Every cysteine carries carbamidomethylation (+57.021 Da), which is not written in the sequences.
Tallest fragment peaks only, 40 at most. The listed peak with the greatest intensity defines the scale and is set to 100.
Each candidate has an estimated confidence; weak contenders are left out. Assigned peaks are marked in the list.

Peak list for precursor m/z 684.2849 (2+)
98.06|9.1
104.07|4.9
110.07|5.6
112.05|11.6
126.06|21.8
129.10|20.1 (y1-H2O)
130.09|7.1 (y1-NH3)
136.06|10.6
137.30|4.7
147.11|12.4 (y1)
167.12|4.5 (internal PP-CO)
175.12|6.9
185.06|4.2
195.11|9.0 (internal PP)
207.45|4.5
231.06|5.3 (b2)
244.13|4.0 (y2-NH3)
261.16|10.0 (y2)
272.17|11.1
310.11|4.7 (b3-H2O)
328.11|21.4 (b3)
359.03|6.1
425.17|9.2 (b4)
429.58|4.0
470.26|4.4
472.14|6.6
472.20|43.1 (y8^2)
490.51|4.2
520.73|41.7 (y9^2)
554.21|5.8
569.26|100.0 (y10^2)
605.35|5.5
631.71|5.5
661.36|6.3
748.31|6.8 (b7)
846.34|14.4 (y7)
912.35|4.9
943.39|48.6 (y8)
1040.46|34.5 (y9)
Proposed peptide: DDPPPPEDDENK (confidence 0.99)
Modifications: none | Chemical formula: C56H82N14O26 | Precursor mass error: +2.0 ppm | Matched intensity: 73% | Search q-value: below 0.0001 | From protein: S-phase kinase-associated protein 1 (Skp1, Q9WTX5) | Organism: Mus musculus | Observed mass: 1366.555 Da

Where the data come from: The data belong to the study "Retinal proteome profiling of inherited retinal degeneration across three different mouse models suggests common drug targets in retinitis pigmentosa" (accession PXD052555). The sample was obtained from Mus musculus. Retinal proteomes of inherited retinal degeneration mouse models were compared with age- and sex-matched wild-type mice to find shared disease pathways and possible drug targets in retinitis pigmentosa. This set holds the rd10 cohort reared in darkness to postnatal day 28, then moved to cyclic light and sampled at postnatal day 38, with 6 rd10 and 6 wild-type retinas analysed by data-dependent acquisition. Sample details: material: retina; genotype: wild type; health: healthy; time: postnatal day 38; setting: dark rearing to postnatal day 28, then cyclic light rearing for 9 days; sex: female. Proteins were cut into peptides with trypsin. The fragmentation method was HCD, and the measurements were made on Q Exactive.